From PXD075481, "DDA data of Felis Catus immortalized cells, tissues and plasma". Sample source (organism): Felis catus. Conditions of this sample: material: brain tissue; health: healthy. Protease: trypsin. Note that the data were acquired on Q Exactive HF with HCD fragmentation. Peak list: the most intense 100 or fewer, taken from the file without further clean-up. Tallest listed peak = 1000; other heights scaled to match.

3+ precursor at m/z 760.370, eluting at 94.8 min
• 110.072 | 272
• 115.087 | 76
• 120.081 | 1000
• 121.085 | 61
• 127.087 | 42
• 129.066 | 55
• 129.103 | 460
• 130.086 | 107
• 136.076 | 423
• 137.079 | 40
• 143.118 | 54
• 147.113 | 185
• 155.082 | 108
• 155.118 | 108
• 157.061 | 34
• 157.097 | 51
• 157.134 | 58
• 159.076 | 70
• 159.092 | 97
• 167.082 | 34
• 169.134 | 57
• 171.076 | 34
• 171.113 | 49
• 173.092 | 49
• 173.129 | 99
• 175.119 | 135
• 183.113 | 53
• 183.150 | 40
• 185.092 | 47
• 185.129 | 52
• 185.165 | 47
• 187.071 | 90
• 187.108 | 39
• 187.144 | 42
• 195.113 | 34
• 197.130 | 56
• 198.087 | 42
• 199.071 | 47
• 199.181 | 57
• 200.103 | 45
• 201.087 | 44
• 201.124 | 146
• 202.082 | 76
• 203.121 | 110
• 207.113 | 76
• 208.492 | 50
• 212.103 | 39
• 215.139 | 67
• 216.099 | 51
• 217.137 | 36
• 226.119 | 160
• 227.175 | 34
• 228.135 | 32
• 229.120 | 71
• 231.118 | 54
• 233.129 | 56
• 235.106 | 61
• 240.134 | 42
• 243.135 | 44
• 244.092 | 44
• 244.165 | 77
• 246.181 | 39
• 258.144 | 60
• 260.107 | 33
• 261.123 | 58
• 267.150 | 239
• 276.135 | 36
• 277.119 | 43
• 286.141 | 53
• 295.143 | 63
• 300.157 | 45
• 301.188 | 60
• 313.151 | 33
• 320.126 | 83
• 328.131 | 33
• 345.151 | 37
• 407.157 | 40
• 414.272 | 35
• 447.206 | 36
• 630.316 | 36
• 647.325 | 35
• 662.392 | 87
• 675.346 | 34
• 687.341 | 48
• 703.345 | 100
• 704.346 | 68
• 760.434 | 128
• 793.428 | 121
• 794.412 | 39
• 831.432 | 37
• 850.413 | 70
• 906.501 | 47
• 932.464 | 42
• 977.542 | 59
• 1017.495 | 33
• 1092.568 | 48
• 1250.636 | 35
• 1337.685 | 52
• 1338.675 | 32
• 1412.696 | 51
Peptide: FFQSFGDLSSADAIMSNSKVK, near certain, 99%
Modifications: none | Formula: C101H155N25O33S | Monoisotopic mass: 2278.0940 Da | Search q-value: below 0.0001 | Protein match: Globin A1 (GLNA1, M3WVZ4) | Position in protein: 42-62 | Neutral mass: 2278.088 Da | Order taken from the database: Q3-L8, S10-A11, S16-K19
Interpreted peaks: 120.081 (imm. F), 129.103 (y1-H2O), 267.150 (a2), 147.113 (y1), 793.428 (y7), 130.086 (y1-NH3), 662.392 (y6), 320.126 (int(FGD)), 295.143 (b2), 121.085 (imm. F isotope), 977.542 (y9), 286.141 (int(GDL)), 1337.685 (y13), 1092.568 (y10), 906.501 (y8), 300.157 (int(DAI)), 407.157 (int(SFGD)), 246.181 (y2), 1250.636 (y12)